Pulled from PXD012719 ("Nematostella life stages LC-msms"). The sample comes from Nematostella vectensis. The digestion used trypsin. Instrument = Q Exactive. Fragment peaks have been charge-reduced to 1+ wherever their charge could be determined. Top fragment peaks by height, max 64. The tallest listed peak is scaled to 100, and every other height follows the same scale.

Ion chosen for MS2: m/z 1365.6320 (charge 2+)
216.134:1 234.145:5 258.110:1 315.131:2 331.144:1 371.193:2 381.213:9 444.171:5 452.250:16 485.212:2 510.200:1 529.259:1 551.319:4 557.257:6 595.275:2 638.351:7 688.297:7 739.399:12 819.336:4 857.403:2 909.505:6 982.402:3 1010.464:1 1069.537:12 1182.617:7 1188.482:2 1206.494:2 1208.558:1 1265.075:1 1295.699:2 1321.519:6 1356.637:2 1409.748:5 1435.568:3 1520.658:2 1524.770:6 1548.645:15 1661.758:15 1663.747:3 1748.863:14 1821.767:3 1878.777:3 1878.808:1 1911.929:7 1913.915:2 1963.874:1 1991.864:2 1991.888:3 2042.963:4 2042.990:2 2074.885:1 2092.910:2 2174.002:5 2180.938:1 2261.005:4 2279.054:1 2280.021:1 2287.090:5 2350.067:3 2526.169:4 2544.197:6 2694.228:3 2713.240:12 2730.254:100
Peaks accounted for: 234.145 = y2 +SK, 381.213 = y3 +F, 452.250 = y4 +A, 551.319 = y5 +V, 638.351 = y6 +S, 739.399 = y7 +T, 909.505 = y9 +GI, 1069.537 = y10 +C(cam), 1182.617 = y11 +I, 1295.699 = y12 +I, 1409.748 = y13 +N, 1524.770 = y14 +D, 1748.863 = y16 +SH, 1911.929 = y17 +Y, 2042.963 = y18 +M, 2174.002 = y19 +M, 2287.090 = y20 +L, 2544.197 = y22 +QE, 315.131 = b3 +ADQ, 444.171 = b4 +E, 557.257 = b5 +L, 688.297 = b6 +M, 819.336 = b7 +M, 982.402 = b8 +Y, 1206.494 = b10 +SH, 1321.519 = b11 +D, 1435.568 = b12 +N, 1548.645 = b13 +I, 1821.767 = b15 +IC(cam), 1878.777 = b16 +G, 1991.864 = b17 +I, 2092.910 = b18 +T, 2350.067 = b21 +SVA, 216.134 = y2-18, 2526.169 = y22-18, 1188.482 = b10-18, 2074.885 = b18-18, 2261.005 = b20-18, 529.259 = a5, 1520.658 = a13, 1963.874 = a17, 1356.637 = precursor-18(2+), 2730.254 = precursor, 258.110 = internal QE, 331.144 = internal IC(cam)G, 371.193 = internal QEL
Interpretation: ADQELMMYSHDNIIC(cam)GITSVAFSK
ID confidence: almost certain
Formula: C117H184N30O39S3; Bond coverage: 20 of 23; From protein: Uncharacterized protein (NEMVEDRAFT_v1g105798, A7S5Z1); Residues: 257-280; Taxon: Nematostella vectensis; Order not shown by the fragments: A1-D2, S9-H10, S23-K24